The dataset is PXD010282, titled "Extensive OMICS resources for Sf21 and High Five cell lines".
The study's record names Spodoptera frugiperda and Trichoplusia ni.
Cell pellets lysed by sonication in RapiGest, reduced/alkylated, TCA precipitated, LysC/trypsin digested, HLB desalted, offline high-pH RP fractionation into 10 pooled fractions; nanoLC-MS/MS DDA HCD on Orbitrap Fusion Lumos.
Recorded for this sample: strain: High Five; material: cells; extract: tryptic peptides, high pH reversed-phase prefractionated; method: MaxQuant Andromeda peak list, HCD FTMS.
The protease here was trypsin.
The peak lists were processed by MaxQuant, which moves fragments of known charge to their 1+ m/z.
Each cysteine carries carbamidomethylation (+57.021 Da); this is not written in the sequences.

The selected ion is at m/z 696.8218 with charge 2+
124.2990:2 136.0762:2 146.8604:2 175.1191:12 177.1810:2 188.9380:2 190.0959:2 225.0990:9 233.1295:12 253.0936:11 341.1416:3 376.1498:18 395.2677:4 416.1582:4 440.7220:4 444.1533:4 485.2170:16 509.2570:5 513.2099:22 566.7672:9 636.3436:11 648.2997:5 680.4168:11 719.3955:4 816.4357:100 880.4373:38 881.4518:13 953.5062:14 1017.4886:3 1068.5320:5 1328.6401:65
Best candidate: PYDHPM(+15.99)VQAYR
Confidence: 95%
Formula: C62H89N17O18S | Precursor mass error: -0.1 ppm | Backbone bonds with an ion: 6 of 10 | Source protein: Hypoxia up-regulated protein 1 (LOC113508064, A0A7E5X2D5) | Protein positions: 101-111
Assignments: 175.1191 y1 +R; 636.3436 y5; 880.4373 y7 +PM(+15.99); 440.7220 y7^2+; 1017.4886 y8 +H; 509.2570 y8^2+; 566.7672 y9^2+ +D; 648.2997 y10^2+ +Y; 376.1498 b3 +PYD; 513.2099 b4 +H; 816.4357 y7-CH4SO; 233.1295 a2; 485.2170 a4; 416.1582 internal YDH; 136.0762 Imm-Y